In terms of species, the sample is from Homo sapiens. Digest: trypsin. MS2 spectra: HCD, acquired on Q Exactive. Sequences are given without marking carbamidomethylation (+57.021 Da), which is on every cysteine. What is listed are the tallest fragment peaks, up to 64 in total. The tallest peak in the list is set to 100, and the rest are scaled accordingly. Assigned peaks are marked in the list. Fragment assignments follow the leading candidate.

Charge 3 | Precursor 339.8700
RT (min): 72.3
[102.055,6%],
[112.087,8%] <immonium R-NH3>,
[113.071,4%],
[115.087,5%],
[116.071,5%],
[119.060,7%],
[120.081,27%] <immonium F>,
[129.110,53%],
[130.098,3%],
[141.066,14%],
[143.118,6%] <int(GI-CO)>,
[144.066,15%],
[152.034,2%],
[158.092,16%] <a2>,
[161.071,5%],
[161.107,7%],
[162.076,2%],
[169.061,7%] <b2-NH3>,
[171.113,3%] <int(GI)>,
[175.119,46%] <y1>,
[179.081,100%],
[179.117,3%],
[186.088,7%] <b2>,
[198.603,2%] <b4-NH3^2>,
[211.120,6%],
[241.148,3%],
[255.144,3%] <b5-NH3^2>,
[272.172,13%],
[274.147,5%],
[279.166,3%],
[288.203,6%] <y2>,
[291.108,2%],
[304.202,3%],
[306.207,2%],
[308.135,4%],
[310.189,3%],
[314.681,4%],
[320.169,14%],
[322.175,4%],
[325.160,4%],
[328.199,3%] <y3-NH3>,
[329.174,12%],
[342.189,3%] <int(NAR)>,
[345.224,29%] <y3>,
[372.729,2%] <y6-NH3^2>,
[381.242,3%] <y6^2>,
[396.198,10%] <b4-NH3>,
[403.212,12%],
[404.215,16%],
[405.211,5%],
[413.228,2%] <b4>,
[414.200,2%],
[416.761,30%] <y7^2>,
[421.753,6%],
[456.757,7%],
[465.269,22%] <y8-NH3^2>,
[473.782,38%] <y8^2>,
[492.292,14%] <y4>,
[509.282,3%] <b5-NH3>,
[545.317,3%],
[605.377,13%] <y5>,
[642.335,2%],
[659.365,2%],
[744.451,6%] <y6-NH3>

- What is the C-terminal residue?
  It is arginine (R).

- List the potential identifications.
  ANARLFGIR (prob. 99%)